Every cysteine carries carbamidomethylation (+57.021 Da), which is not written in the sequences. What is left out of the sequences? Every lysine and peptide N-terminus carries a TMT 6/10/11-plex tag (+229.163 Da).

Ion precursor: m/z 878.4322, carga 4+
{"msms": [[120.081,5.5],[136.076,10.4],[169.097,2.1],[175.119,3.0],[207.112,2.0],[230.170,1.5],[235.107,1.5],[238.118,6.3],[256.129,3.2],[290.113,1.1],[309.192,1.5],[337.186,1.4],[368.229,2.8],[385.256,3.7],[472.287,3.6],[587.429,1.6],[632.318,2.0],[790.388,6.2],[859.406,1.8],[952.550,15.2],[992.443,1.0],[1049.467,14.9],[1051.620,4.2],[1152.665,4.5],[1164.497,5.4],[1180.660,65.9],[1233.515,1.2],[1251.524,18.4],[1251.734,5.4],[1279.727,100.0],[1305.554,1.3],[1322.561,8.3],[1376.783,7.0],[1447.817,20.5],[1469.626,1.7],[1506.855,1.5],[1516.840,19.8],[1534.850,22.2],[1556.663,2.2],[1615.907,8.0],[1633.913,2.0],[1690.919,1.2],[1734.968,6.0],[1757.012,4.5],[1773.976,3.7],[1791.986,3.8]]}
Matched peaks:
175.119: y1
385.256: y3
472.287: y4
632.318: y5
790.388: y7
992.443: y9
1049.467: y10
1164.497: y11
1251.524: y12
1322.561: y13
1469.626: y14
1556.663: y15
587.429: b1
952.550: b4
1051.620: b5
1180.660: b6
1279.727: b7
1376.783: b8
1447.817: b9
1534.850: b10
1633.913: b11
1734.968: b12
1791.986: b13
368.229: y3-NH3
859.406: y8-H2O
1233.515: y12-H2O
1516.840: b10-H2O
1615.907: b11-H2O
1773.976: b13-H2O
1152.665: a6
1251.734: a7
1506.855: a10
169.097: internal PA
207.112: internal SF-CO
235.107: internal SF
238.118: internal PAS-H2O
256.129: internal PAS
120.081: immonium F
136.076: immonium Y
230.170: intact tag
Putative IDs:
#1 KYSDVEVPASVTGYSFASDGDSGTCSPLR (0.99)
PTMs: only the fixed ones
Elemental formula: C146[13C]8H238N36[15N]2O53S
Calculated monoisotopic mass: 3509.7026 Da
Mass error: -0.8 ppm
Protein match: Alpha-adducin (ADD1, P35611)
Protein positions: 406-434
Precursor neutral mass: 3509.700 Da
Stretches of unproven order: Y2-D4, D21-S22, G23-T24, P27-L28

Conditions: Sample: Homo sapiens. The study examines early signaling and protein abundance changes during epithelial-mesenchymal transition of human induced pluripotent stem cell-derived retinal pigment epithelium monolayers. EMT was induced by enzymatic dissociation or by co-treatment with TGF-beta and TNF-alpha, and the proteome and phosphoproteome were measured at 1 hour and 12 hours. Ten samples were multiplexed with TMT 10-plex. The sample: strain: hiPSC-derived retinal pigment epithelium (from IMR-90 fibroblast iPSCs); material: cells. Proteins were digested with trypsin. Mass spectrometer used: Q Exactive. The software merged each recognised isotope cluster into one peak at charge 1.